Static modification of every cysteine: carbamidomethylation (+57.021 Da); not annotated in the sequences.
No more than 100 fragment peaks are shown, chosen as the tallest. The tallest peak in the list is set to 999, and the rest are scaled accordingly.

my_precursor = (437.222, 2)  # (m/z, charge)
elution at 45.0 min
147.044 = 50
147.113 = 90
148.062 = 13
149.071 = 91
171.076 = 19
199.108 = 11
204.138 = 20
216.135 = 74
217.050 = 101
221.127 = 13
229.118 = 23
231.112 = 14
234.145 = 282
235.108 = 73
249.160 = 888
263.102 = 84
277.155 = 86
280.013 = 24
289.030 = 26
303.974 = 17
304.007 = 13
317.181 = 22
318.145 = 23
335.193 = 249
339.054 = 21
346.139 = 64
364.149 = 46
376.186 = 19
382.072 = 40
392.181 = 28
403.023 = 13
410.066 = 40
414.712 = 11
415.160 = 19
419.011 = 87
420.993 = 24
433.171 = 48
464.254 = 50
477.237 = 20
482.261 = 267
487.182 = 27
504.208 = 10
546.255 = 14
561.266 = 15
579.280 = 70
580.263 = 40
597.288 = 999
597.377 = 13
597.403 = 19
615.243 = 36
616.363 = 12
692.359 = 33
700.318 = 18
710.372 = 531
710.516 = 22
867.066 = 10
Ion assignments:
* 147.113 = y1
* 234.145 = y2
* 335.193 = y3
* 482.261 = y4
* 597.288 = y5
* 710.372 = y6
* 277.155 = b2
* 392.181 = b3
* 216.135 = y2-H2O
* 317.181 = y3-H2O
* 464.254 = y4-H2O
* 579.280 = y5-H2O
* 580.263 = y5-NH3
* 692.359 = y6-H2O
* 249.160 = a2
* 229.118 = internal LD
* 235.108 = internal DF-CO
* 263.102 = internal DF
* 346.139 = internal DFT-H2O
* 364.149 = internal DFT
* 376.186 = internal LDF
* 477.237 = internal LDFT
Best hit: YLDFTSK
Assignment confidence: very high
Alternatives: none close
Formula: C41H60N8O13 | Theoretical neutral mass: 872.4280 Da | Matched intensity: 81% | Protein's organism: Danio rerio | Measured neutral mass: 872.429 Da

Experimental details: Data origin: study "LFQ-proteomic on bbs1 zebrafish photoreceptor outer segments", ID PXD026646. The sample was prepared from Danio rerio. Sample details: material: photoreceptor outer segments (retina); genotype: wild type sibling; time: adult, 5 months; extract: sucrose gradient enriched outer segments. The sample was digested using trypsin. Peptides were fragmented with HCD and the spectra were recorded on Q Exactive HF.